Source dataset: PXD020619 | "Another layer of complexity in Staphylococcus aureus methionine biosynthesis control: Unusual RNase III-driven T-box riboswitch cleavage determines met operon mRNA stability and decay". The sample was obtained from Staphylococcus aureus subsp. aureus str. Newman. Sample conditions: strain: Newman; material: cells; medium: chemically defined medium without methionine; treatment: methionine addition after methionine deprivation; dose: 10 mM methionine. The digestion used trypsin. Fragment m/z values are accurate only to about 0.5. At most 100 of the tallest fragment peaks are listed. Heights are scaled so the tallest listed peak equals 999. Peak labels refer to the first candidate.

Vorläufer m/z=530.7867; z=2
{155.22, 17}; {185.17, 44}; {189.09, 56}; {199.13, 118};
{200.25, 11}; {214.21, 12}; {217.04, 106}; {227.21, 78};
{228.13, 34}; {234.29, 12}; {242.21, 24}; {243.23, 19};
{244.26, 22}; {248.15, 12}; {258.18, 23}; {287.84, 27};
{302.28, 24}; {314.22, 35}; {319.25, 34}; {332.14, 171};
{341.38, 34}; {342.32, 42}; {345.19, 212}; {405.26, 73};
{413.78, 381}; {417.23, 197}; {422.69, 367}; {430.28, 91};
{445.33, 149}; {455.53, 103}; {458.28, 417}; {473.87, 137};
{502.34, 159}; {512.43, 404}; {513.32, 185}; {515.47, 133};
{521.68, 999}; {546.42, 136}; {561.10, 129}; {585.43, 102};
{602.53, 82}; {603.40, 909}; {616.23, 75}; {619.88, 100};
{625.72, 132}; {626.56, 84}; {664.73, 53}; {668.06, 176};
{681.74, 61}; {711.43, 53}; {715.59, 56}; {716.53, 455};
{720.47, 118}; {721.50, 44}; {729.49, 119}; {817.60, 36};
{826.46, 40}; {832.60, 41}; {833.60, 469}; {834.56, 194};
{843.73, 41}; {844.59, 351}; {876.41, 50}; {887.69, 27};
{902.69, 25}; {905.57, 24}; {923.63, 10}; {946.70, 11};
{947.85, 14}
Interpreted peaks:
y1 +R[Label:13C(6)15N(4)]	185.17
y2 +F	332.14
y3 +L	445.33
y4 +T	546.42
y5 +G	603.40
y5++	302.28
y6 +L	716.53
y7 +Q	844.59
y7++	422.69
b2 +SE	217.04
b3 +Q	345.19
b4 +L	458.28
b6 +GT	616.23
b7 +L	729.49
b8 +F	876.41
y2-H2O	314.22
y5-H2O	585.43
y7-H2O	826.46
b2-H2O	199.13
b7-H2O	711.43
a2	189.09
a4	430.28
prec-H2O++	521.68
Best match: SEQLGTLFR[Label:13C(6)15N(4)]
Match probability: 99%
Other contenders: none in contention
Mods: a heavy SILAC label on R9; Monoisotopic mass: 1059.5588 Da; Mass error: +0.0 ppm; Bonds covered: 7 of 8; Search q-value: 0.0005; From protein: Aerobactin biosynthesis IucA/IucC family protein (NWMN_2082, A0A0H3K9S8); Position in protein: 408-416; Organism: Staphylococcus aureus; Precursor neutral mass: 1059.559 Da